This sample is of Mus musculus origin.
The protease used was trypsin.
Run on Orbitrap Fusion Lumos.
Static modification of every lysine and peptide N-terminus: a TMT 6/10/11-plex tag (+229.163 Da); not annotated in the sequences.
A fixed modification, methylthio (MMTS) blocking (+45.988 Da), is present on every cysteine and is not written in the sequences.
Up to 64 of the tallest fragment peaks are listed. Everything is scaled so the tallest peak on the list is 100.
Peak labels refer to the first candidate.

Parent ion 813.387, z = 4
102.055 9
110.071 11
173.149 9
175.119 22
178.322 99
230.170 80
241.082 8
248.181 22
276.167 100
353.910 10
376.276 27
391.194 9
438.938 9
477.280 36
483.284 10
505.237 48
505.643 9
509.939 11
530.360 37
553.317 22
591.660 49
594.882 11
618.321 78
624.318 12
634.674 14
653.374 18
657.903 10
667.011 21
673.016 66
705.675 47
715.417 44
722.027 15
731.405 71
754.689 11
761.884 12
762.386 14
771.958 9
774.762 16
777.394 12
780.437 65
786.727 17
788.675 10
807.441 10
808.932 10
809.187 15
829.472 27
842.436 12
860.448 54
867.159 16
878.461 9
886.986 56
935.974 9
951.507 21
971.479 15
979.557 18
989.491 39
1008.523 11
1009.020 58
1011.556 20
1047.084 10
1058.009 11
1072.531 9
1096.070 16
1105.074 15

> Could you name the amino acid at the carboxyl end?
R, that is, arginine.

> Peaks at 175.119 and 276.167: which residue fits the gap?
The interval measures 101.048 and matches threonine (T), residue mass 101.048.

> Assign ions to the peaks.
mz,ion
175.119,y1 +R
276.167,y2 +T
391.194,y3 +D
505.237,y4 +N
618.321,y5 +L
731.405,y6 +L
860.448,y7 +E
989.491,y8 +E
530.360,b3^2+ +KKD
353.910,b3^3+
594.882,b4^2+ +E
509.939,b7^3+ +GS[Phospho]D
878.461,b9^2+ +ID
935.974,b10^2+ +D
624.318,b10^3+
1058.009,b12^2+ +ED
705.675,b12^3+
754.689,b13^3+ +M[Oxidation]
842.436,y7-18
971.479,y8-18
1072.531,y9-64
657.903,b6-98^2+
715.417,b7-98^2+
771.958,b8-98^2+
829.472,b9-98^2+
886.986,b10-98^2+
951.507,b11-98^2+
1009.020,b12-98^2+
102.055,imm(E)
230.170,cleaved tag

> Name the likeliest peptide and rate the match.
KKDEGS[Phospho]DIDDEDM[Oxidation]EELLNDTR 99%

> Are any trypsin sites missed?
missed=2; after K1 and K2.

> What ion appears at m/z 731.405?
The peak at m/z 731.405 belongs to y6, i.e. the last 6 residues (LLNDTR), charge 1+.

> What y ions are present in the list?
y1, y2, y3, y4, y5, y6, y7 and y8.

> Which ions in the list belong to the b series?
b3, b4, b7, b9, b10, b12 and b13.